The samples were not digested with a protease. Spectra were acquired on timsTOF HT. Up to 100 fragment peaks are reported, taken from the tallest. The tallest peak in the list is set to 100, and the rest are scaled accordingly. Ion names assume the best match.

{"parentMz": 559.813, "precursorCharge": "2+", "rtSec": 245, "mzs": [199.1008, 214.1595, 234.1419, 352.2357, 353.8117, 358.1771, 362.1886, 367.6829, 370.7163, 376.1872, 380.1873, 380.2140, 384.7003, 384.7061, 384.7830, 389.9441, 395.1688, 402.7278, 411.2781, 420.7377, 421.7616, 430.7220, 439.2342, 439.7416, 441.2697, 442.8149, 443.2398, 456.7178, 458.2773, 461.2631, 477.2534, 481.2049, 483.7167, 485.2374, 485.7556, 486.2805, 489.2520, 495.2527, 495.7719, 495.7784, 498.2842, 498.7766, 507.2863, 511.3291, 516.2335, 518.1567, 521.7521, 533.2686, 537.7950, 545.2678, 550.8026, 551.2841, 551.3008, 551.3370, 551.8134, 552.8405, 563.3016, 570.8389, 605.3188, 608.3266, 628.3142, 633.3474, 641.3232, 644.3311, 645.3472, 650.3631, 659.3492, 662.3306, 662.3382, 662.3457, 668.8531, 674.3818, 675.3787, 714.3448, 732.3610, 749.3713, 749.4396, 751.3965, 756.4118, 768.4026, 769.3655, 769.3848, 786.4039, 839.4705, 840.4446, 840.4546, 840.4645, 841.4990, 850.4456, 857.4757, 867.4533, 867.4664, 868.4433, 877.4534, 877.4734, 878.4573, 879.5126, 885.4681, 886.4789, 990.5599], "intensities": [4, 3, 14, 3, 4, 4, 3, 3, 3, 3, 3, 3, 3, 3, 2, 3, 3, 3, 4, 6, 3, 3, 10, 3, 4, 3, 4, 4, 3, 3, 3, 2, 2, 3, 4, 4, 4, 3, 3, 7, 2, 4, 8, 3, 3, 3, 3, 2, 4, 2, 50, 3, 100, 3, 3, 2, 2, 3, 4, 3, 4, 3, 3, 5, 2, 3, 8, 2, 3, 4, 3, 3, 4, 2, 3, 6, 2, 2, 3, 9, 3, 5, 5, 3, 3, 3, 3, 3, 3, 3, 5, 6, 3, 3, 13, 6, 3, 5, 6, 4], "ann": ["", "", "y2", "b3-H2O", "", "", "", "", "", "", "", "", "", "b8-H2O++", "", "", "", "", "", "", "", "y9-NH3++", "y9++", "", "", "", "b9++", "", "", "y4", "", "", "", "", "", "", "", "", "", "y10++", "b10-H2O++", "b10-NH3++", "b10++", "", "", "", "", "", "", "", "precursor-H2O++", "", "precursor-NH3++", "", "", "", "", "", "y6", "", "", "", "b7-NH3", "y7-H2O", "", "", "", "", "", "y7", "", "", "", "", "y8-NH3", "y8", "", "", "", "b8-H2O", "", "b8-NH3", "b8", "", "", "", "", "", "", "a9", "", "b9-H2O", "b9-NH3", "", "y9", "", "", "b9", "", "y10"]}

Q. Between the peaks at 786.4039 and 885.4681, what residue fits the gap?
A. Subtraction gives 99.0642, which matches the residue mass of valine (V) (99.0684).

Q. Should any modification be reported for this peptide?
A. The answer is no.

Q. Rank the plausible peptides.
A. QLKSGGSQVKS, 99%

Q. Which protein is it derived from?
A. Svs2 protein (Semg1, Q3B802), residues 204 to 214 (other genes whose proteins hold it: 1).

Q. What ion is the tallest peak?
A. Ion: precursor-NH3++. m/z: 551.3008. Corresponds to the whole peptide after loss of ammonia.

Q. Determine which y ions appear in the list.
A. y2, y4, y6, y7, y8, y9 and y10.